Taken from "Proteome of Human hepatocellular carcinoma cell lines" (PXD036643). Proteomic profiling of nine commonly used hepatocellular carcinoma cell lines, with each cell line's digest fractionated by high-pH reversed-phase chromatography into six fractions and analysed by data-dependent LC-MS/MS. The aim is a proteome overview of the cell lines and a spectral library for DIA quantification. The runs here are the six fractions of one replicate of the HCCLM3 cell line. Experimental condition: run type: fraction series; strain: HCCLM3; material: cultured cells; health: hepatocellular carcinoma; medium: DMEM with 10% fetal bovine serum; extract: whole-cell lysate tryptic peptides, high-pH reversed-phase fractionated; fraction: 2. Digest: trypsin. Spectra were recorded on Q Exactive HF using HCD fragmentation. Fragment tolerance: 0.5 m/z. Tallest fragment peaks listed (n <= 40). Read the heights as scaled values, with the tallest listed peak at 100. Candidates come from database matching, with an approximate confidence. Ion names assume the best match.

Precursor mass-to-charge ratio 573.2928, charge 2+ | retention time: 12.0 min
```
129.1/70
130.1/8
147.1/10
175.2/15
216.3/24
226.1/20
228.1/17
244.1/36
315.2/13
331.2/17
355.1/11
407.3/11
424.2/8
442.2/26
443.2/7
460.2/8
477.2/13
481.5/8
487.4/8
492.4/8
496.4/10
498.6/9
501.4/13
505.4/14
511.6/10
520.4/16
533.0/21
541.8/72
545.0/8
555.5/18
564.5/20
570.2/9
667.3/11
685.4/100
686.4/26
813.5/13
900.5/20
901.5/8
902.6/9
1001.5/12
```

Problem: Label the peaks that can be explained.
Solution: 129.1 (y1-18), 147.1 (y1), 226.1 (y2-18), 228.1 (b3-18), 244.1 (y2), 315.2 (b4-18), 331.2 (y3), 407.3 (y7^2), 442.2 (y4-18), 460.2 (y4), 501.4 (y9^2), 545.0 (y10^2), 564.5 (p-18^2), 667.3 (y6-18), 685.4 (y6), 686.4 (b7), 813.5 (y7), 900.5 (y8), 901.5 (y8+i), 1001.5 (y9)

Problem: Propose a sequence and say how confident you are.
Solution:
1. GSTSKPQESPK (0.99)

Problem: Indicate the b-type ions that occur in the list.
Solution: b7.

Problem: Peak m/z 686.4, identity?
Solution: At m/z 686.4 the ion is b7, which denotes the first 7 residues (GSTSKPQ), charge 1+.

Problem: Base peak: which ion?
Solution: Identity of m/z 685.4: y6 - the last 6 residues (PQESPK), charge 1+.

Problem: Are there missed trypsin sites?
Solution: No missed sites.